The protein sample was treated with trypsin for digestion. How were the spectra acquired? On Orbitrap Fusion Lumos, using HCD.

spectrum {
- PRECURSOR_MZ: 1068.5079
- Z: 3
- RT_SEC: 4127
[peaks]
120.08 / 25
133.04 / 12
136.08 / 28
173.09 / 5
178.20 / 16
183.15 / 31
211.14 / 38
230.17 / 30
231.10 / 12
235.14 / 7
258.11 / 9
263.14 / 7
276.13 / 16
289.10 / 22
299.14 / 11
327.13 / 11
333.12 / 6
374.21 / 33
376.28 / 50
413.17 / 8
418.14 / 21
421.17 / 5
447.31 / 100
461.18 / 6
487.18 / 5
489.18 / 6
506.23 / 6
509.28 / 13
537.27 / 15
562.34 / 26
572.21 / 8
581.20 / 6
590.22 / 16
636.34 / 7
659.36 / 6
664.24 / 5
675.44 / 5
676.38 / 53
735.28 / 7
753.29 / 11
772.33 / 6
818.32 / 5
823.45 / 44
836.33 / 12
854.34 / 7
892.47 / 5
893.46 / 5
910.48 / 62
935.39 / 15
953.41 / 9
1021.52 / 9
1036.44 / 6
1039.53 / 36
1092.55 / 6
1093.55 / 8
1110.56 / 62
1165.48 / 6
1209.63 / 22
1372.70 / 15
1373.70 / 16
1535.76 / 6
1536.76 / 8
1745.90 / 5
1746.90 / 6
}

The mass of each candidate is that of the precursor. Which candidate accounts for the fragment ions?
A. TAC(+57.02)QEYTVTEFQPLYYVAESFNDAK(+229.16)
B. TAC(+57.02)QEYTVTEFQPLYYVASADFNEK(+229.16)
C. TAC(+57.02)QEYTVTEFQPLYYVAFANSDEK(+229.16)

A

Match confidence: near certain
Fragment matches: imm F at 120.08; imm C(cam) at 133.04; imm Y at 136.08; b(2) at 173.09; int. PL-CO at 183.15; int. PL at 211.14; whole tag at 230.17; int. TE at 231.10; int. YV-CO at 235.14; int. QE at 258.11; int. YV at 263.14; int. FQ at 276.13; int. C(+57.02)Q at 289.10; int. YY-CO at 299.14; int. YY at 327.13; b(3) at 333.12; int. PLY at 374.21; y(1) at 376.28; int. C(+57.02)QE at 418.14; int. QEY at 421.17; y(2) at 447.31; b(4) at 461.18; int. AC(+57.02)QE at 489.18; int. TEFQ at 506.23; int. PLYY at 537.27; y(3) at 562.34; b(5)-H2O at 572.21; int. C(+57.02)QEY at 581.20; b(5) at 590.22; int. PLYYV at 636.34; y(4)-NH3 at 659.36; y(4) at 676.38; b(6)-H2O at 735.28; b(6) at 753.29; y(5) at 823.45; b(7)-H2O at 836.33; b(7) at 854.34; y(6)-H2O at 892.47; y(6)-NH3 at 893.46; y(6) at 910.48; b(8)-H2O at 935.39; b(8) at 953.41; y(7)-H2O at 1021.52; b(9)-H2O at 1036.44; y(7) at 1039.53; y(8)-H2O at 1092.55; y(8)-NH3 at 1093.55; y(8) at 1110.56; b(10)-H2O at 1165.48; y(9) at 1209.63; y(10) at 1372.70; y(10) isotope at 1373.70; y(11) at 1535.76; y(11) isotope at 1536.76; y(13) at 1745.90; y(13) isotope at 1746.90